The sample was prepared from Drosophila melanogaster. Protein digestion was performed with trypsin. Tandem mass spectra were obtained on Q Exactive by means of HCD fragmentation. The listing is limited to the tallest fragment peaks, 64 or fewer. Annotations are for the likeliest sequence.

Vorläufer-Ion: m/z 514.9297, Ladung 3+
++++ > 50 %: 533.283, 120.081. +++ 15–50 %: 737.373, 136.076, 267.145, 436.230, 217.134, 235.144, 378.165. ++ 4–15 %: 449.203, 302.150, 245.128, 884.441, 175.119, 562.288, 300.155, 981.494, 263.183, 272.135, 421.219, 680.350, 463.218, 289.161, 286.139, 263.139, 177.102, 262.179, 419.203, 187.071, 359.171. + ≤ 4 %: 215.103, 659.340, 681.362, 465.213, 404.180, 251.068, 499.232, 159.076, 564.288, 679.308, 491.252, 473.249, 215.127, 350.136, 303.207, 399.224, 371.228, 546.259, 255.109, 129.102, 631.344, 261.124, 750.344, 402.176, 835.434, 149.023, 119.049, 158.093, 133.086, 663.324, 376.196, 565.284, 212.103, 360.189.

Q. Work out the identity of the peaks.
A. 175.119 -> y1 +R | 289.161 -> y2 +N | 436.230 -> y3 +F | 533.283 -> y4 +P | 267.145 -> y4(2+) | 680.350 -> y5 +F | 737.373 -> y6 +G | 884.441 -> y7 +F | 981.494 -> y8 +P | 491.252 -> y8(2+) | 263.139 -> b2 +YV | 378.165 -> b3 +D | 449.203 -> b4 +A | 562.288 -> b5 +L | 659.340 -> b6 +P | 158.093 -> y1-NH3 | 272.135 -> y2-NH3 | 419.203 -> y3-NH3 | 663.324 -> y5-NH3 | 245.128 -> b2-H2O | 235.144 -> a2 | 631.344 -> a6 | 159.076 -> internal DA-CO | 187.071 -> internal DA | 215.103 -> internal VD | 286.139 -> internal VDA | 300.155 -> internal DAL | 302.150 -> internal PFG | 359.171 -> internal PFN | 399.224 -> internal VDAL | 120.081 -> imm F | 136.076 -> imm Y

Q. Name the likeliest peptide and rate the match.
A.
* YVDALPFGFPFNR - near certain